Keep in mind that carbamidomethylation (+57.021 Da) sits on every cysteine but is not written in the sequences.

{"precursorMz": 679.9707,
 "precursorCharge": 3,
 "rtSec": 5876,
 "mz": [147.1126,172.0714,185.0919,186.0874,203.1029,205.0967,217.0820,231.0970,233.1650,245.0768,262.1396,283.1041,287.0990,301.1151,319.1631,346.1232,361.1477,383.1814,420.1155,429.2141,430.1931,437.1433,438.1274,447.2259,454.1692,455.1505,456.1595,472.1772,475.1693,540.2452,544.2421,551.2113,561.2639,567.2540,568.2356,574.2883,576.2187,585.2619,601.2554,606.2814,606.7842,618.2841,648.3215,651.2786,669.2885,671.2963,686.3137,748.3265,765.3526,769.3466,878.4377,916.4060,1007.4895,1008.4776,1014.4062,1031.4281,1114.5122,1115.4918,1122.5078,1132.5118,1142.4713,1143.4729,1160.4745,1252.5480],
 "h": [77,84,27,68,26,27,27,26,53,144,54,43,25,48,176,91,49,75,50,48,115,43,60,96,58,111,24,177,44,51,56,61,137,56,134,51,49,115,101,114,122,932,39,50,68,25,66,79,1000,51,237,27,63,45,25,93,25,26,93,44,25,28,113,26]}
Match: NGDGQITTEDELFGNQGDK (99%)
Theoretical neutral mass: 2036.8923 Da
Bond coverage: 15 of 18
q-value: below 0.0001
Measured neutral mass: 2036.890 Da
Order not shown by the fragments: N1-G2, G4-Q5, T8-E9
Peak assignments: y7 at 765.3526; y6 at 618.2841; y8 at 878.4377; b5 at 472.1772; y3 at 319.1631; ED internal at 245.0768; y5 at 561.2639; b6-NH3 at 568.2356; y4-NH3 at 430.1931; b6 at 585.2619; b11 at 1160.4745; b5-NH3 at 455.1505; y6-NH3 at 601.2554; y4 at 447.2259; b10 at 1031.4281; y10 at 1122.5078; TED internal at 346.1232; b2 at 172.0714; y7-NH3 at 748.3265; y1 at 147.1126; y7^2+ at 383.1814; b7-NH3 at 669.2885; GQ internal at 186.0874; b7 at 686.3137; y9 at 1007.4895; b5-H2O at 454.1692; b6-H2O at 567.2540; y5-NH3 at 544.2421; y2 at 262.1396; b8-H2O at 769.3466; y4-H2O at 429.2141; DGQ internal at 301.1151; TEDE internal at 475.1693; b11-H2O isotope at 1143.4729; TT-H2O internal at 185.0919; ED-CO internal at 217.0820; b9 at 916.4060; FG internal at 205.0967; TT internal at 203.1029; TE internal at 231.0970; b11-H2O at 1142.4713; b3 at 287.0990; b10-NH3 at 1014.4062

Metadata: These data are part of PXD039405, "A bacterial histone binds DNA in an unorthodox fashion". Conditions of this sample: organism: Bdellovibrio bacteriovorus; material: cells; extract: whole cell extract; method: Q Exactive, HCD, 120 min gradient. enzyme=trypsin. How were the ions fragmented? By HCD.